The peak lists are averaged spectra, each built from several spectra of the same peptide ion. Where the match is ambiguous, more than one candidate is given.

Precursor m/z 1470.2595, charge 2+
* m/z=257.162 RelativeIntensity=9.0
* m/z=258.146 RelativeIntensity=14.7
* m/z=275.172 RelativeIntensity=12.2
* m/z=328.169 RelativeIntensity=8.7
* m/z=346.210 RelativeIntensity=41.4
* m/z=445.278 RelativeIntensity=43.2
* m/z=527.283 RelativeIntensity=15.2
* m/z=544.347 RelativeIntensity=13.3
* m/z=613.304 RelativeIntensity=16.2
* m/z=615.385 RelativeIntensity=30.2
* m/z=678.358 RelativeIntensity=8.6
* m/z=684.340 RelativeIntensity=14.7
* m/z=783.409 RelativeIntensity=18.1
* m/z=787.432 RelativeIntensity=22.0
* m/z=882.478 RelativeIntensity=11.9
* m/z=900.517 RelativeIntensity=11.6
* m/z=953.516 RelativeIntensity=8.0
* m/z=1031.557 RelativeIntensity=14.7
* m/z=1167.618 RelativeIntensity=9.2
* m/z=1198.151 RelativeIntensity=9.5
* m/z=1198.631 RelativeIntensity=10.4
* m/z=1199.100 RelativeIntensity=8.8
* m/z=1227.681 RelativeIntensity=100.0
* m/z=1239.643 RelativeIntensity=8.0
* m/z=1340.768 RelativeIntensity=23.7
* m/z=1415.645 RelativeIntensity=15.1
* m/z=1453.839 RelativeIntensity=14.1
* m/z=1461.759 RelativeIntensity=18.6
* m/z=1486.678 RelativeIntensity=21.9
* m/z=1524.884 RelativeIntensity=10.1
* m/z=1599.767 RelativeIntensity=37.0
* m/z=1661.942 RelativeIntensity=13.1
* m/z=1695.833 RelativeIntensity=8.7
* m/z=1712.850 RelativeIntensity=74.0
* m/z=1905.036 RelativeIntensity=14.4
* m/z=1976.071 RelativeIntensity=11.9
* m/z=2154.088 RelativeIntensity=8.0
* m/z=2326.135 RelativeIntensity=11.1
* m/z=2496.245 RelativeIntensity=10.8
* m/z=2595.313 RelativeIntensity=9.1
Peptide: GQMSAAGFTLAGADHAIIPVMLGDAVVAQK - firm, 99%
Elemental formula: C129H211N35O39S2; Theoretical neutral mass: 2938.5045 Da; Order not shown by the fragments: G1-L10, G12-D14, P19-V20, G23-D24, Q29-K30
Assigned peaks:
- 1227.681: y_12
- 1712.850: b_18
- 445.278: y_4
- 346.210: y_3
- 1599.767: b_17
- 615.385: y_6
- 1340.768: y_13
- 787.432: y_8
- 1486.678: b_16
- 1461.759: precursor-NH3(2+)
- 613.304: int PVMLGD
- 1415.645: b_15
- 258.146: y_2-NH3
- 1031.557: y_10
- 1905.036: y_19
- 1453.839: y_14
- 544.347: y_5
- 1661.942: y_16
- 275.172: y_2
- 1976.071: y_20
- 900.517: y_9
- 1524.884: y_15
- 257.162: y_2-H2O
- 328.169: int PVM
- 1695.833: b_18-NH3

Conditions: Organism of origin: Escherichia coli. Fragmentation | HCD.